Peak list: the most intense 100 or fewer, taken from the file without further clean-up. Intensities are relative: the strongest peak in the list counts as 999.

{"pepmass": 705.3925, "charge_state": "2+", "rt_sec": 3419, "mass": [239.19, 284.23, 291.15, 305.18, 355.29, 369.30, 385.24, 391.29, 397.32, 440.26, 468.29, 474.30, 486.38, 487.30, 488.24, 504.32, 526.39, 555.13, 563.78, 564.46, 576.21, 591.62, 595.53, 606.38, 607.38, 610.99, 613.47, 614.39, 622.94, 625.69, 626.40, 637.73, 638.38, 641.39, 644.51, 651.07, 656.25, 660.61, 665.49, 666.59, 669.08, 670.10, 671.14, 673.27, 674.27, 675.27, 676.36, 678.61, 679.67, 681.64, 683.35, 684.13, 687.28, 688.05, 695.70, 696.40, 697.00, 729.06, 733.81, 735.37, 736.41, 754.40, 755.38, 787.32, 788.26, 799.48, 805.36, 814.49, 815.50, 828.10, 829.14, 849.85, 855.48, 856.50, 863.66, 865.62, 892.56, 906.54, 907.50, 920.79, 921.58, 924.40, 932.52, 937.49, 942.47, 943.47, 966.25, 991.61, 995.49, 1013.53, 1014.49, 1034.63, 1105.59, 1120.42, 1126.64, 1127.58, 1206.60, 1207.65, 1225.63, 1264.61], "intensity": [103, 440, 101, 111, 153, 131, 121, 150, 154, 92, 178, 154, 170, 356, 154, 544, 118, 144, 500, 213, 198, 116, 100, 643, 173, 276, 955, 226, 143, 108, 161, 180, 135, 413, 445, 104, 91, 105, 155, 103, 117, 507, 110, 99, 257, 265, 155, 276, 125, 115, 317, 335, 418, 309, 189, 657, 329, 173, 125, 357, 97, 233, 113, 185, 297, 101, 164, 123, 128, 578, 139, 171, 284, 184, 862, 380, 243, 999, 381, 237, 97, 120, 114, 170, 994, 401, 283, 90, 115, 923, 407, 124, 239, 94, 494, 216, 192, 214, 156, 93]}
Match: ALVLASTLDQATGK + a sodium ion in place of a proton (+21.982 Da) (site open)
How sure: probable
Interpreted peaks:
284.23  b3
305.18  y3
369.30  a4
397.32  b4
468.29  b5
504.32  y5
563.78  y11++
613.47  y12++
638.38  b7-H2O
641.39  y6
670.10  y13++
696.40  prec-H2O++
754.40  y7
755.38  y7 iso1
855.48  y8
856.50  y8 iso1
906.54  b9
907.50  b9 iso1
942.47  y9
943.47  y9 iso1
995.49  y10-H2O
1013.53  y10
1014.49  y10 iso1
1034.63  b10
1105.59  b11
1126.64  y11
1127.58  y11 iso1
1206.60  b12
1207.65  y12-H2O
1225.63  y12

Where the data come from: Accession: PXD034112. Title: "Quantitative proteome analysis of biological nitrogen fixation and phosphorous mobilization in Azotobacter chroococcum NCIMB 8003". Label-free quantitative proteomics of the free-living diazotroph Azotobacter chroococcum grown under nitrogen-fixing (diazotrophic) and/or phosphorus-mobilizing conditions. Cells were sampled at matched growth and consumption rates to compare proteome changes between conditions. The dataset was later reanalysed to test how statistical methods affect functional enrichment. The sample: organism: Azotobacter chroococcum; strain: NCIMB 8003; material: cells. The peptides come from proteins digested with trypsin. Instrument used: Orbitrap Fusion. Fragmentation used: CID. Fragment tolerance: 0.5 m/z.